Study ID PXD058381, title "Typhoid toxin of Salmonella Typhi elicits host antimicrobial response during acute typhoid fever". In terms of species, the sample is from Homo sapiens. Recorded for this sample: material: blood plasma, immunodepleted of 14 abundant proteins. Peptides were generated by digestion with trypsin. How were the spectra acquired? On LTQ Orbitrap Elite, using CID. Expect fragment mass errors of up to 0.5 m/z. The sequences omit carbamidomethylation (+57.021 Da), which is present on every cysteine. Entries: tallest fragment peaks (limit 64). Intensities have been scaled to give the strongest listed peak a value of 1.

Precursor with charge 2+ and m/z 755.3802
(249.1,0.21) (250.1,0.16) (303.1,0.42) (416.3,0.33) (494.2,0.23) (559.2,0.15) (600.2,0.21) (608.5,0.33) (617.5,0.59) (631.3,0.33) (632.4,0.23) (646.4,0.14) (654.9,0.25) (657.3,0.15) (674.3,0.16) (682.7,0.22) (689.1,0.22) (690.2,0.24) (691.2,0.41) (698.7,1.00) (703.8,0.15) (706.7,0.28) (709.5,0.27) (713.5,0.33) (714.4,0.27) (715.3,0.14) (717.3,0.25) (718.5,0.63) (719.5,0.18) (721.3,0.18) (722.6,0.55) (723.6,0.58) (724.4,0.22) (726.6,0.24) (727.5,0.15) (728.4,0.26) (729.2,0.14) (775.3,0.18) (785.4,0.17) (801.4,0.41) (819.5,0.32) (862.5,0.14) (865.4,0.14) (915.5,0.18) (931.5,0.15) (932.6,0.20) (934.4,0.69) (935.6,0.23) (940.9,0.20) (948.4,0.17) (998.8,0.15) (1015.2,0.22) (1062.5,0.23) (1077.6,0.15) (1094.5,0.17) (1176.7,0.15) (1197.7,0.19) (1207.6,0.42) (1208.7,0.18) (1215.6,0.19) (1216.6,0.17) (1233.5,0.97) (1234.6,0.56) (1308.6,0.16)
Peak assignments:
- y2, 303.1
- y3, 416.3
- y5, 631.3
- y6, 718.5
- y7, 819.5
- y8, 934.4
- y9, 1062.5
- y10, 1176.7
- y11, 1233.5
- y11(2+), 617.5
- y12(2+), 698.7
- b6, 691.2
- b10, 1094.5
- b11, 1207.6
- y11-H2O, 1215.6
- b5-NH3, 559.2
- b6-NH3, 674.3
- b7-NH3, 775.3
- b9-H2O, 948.4
- a2, 249.1
- y6+i, 719.5
- y8+i, 935.6
- b11+i, 1208.7
- y11+i, 1234.6
Plausible peptides: {"IYGNQDTSSQLK(fo)K": 0.70, "IYGNQDTSSQLKK(fo)": 0.20}
Too few site-determining ions to place the modification firmly.
Protein: Inter-alpha-trypsin inhibitor heavy chain H2 (ITIH2, P19823); Protein's organism: Homo sapiens; Precursor neutral mass: 1508.746 Da